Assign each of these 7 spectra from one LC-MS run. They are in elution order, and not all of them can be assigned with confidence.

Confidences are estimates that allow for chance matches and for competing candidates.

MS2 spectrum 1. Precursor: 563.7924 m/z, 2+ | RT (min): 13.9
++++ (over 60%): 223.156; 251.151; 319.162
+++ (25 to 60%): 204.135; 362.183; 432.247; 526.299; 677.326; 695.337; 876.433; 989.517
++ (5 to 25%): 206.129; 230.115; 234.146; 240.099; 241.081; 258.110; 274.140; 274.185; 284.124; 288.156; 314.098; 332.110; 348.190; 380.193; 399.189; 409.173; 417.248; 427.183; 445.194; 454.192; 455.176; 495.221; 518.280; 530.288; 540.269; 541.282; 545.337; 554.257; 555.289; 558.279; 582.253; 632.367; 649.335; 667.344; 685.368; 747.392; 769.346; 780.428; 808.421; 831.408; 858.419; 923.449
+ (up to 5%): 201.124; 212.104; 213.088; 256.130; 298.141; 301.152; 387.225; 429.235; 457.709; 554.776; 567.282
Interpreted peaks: none made
Proposed sequence: unknown

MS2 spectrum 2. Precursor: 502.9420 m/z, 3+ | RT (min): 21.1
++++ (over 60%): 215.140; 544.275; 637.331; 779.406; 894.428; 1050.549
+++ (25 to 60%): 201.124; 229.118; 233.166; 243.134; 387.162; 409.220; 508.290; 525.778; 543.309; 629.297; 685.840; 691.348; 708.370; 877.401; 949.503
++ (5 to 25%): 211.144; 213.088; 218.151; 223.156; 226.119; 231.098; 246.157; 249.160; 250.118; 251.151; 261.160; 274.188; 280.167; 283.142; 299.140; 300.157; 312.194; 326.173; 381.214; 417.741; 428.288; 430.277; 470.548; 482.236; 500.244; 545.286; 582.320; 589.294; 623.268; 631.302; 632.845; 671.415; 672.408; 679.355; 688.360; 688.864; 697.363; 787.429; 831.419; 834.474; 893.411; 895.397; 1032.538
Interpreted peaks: 1050.549 is y9; 525.778 is y9^2; 582.320 is y10^2; 632.845 is y11^2; 697.363 is y12^2; 243.134 is b2; 1032.538 is y9-H2O; 688.360 is y12-H2O^2; 326.173 is b3-H2O; 215.140 is a2; 688.864 is y12-H2O^2 13C
Proposed sequence: LETLGILEKPEVK and a calcium ion in place of two protons (+37.947 Da), position not fixed by the fragments
Certainty: speculative, 25%
Could also be: LETLM(ox)LELASDKK - speculative, 15%; something unlisted - tentative, 60%
More than one sequence is compatible with the scan.

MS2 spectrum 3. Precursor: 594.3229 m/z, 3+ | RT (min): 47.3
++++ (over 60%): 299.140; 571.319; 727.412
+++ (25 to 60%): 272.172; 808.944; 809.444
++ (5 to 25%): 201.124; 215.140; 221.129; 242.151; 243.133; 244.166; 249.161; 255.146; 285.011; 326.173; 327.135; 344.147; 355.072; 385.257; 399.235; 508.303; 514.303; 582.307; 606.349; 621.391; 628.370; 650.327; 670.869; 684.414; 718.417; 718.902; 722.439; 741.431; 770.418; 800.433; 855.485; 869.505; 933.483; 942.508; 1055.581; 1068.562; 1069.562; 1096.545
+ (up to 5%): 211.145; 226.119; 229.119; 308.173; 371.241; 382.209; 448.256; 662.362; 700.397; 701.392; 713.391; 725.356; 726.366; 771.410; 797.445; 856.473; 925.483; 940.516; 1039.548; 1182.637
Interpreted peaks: 272.172 is y2; 385.257 is y3; 514.303 is y4; 571.319 is y5; 684.414 is y6; 741.431 is y7; 942.508 is y9; 1055.581 is y10; 606.349 is y11^2; 670.869 is y12^2; 727.412 is y13^2; 808.944 is y14^2; 327.135 is b2; 725.356 is b5; 925.483 is b7; 1096.545 is b9; 255.146 is y2-NH3; 662.362 is y12-NH3^2; 718.417 is y13-H2O^2; 718.902 is y13-NH3^2; 800.433 is y14-NH3^2; 299.140 is a2; 201.124 is int. LS; 211.145 is int. IP; 215.140 is int. LE-CO; 243.133 is int. LE; 399.235 is int. LER; 726.366 is b5 13C; 809.444 is y14^2 13C
Proposed sequence: YYLERLSNGLGEIPR as its M+1 isotope
Certainty: firm, 99%
Could also be: -

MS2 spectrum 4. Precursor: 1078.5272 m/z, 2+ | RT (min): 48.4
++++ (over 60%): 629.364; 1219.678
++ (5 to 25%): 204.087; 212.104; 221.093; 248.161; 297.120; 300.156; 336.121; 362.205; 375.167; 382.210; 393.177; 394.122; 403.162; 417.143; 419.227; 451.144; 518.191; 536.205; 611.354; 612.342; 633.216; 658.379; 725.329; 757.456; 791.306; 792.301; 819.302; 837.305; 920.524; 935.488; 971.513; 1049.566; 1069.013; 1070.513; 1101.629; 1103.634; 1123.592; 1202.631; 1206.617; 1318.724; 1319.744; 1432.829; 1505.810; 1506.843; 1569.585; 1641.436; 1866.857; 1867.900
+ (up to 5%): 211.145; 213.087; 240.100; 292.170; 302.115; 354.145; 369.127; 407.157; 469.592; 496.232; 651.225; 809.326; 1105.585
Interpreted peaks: 248.161 is y2; 362.205 is y3; 419.227 is y4; 629.364 is y6; 757.456 is y7; 920.524 is y8; 1049.566 is y9; 1219.678 is y11; 1318.724 is y12; 536.205 is b5; 651.225 is b6; 837.305 is b7; 611.354 is y6-H2O; 612.342 is y6-NH3; 1202.631 is y11-NH3; 240.100 is b3-H2O; 403.162 is b4-H2O; 518.191 is b5-H2O; 633.216 is b6-H2O; 819.302 is b7-H2O; 1069.013 is p-H2O^2; 211.145 is int. PL; 221.093 is int. GY; 300.156 is int. GLE; 302.115 is int. DW; 336.121 is int. GYD; 382.210 is int. PLGN; 407.157 is int. AGYD; 417.143 is int. DDW; 451.144 is int. GYDD
Proposed sequence: EAGYDDWVGLEYKPLGNTK as its M+1 isotope
Certainty: firm, 99%
Could also be: -

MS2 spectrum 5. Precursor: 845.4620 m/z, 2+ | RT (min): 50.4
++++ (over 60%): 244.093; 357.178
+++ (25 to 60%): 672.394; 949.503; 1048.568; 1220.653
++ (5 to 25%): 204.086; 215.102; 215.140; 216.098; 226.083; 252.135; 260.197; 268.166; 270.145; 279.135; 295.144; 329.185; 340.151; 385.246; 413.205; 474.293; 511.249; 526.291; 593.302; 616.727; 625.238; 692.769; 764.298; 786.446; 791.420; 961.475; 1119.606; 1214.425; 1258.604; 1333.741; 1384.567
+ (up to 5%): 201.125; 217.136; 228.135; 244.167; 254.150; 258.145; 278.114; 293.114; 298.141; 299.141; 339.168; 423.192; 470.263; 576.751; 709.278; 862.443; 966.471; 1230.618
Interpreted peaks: 260.197 is y2; 474.293 is y4; 672.394 is y6; 949.503 is y8; 1048.568 is y9; 1119.606 is y10; 1220.653 is y11; 1333.741 is y12; 244.093 is b2; 357.178 is b3; 470.263 is b4; 385.246 is y3-H2O; 226.083 is b2-H2O; 339.168 is b3-H2O; 340.151 is b3-NH3; 216.098 is a2; 329.185 is a3; 215.102 is int. AE(me); 215.140 is int. IT; 252.135 is int. PTA-H2O; 270.145 is int. PTA; 278.114 is int. YN; 413.205 is int. PTAE(me); 526.291 is int. PTAE(me)I
Proposed sequence: NELITAVYNPTAE(me)IK
Certainty: good, 90%
Could also be: -

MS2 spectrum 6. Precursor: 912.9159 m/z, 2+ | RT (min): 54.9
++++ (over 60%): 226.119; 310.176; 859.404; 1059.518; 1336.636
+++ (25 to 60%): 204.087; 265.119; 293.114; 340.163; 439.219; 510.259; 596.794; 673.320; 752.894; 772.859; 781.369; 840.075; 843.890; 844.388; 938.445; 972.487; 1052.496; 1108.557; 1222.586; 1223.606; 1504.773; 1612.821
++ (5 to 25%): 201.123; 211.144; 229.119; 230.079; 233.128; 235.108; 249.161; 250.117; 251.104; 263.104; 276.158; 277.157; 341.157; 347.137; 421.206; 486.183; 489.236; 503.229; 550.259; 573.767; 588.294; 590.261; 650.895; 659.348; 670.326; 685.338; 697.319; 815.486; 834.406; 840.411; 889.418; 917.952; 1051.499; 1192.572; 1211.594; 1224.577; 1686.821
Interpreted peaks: 310.176 is y2; 439.219 is y3; 510.259 is y4; 673.320 is y5; 859.404 is y6; 972.487 is y7; 1059.518 is y8; 1222.586 is y9; 1336.636 is y10; 781.369 is y12^2; 263.104 is b2; 421.206 is y3-H2O; 772.859 is y12-NH3^2; 235.108 is a2; 340.163 is int. PQN; 503.229 is int. PQNY; 590.261 is int. PQNYS
Proposed sequence: FDPQNYSIWYAEYK as its M+1 isotope
Certainty: good, 85%
Could also be: something unlisted - speculative, 15%

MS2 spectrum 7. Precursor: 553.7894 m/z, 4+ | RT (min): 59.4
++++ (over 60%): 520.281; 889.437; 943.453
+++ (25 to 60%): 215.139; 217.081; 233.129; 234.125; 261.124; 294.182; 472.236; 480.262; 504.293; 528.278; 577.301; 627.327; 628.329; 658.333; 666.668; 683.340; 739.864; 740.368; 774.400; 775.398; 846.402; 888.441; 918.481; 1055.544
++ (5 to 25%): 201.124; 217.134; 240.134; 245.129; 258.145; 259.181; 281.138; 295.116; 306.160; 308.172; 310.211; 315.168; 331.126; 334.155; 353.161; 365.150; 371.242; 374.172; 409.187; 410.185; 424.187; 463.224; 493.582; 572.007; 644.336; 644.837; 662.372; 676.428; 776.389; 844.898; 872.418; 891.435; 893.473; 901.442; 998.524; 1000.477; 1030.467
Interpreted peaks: 520.281 is y4; 683.340 is y5; 846.402 is y6; 943.453 is y7; 472.236 is y7^2; 844.898 is y12^2; 901.442 is y13^2; 666.668 is y15^3; 215.139 is b2; 258.145 is y2-H2O; 463.224 is y7-H2O^2; 294.182 is b3-H2O; 310.211 is int. IPV; 374.172 is int. PFE; 424.187 is int. PYY; 504.293 is int. PVLH(cam)
Proposed sequence: TIPVLH(cam)WIDHPYYPFEK
Certainty: speculative, 15%
Could also be: TIPVLHWIDH(cam)PYYPFEK - speculative, 15%; TIPVLHWID(cam)HPYYPFEK - speculative, 10%; something unlisted - tentative, 60%
Too few site-determining ions to place the modification firmly.

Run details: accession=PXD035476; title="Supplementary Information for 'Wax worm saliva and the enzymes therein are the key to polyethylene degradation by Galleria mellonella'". Sample: Galleria mellonella. The proteins underwent trypsin digestion. Spectra were acquired on Q Exactive HF.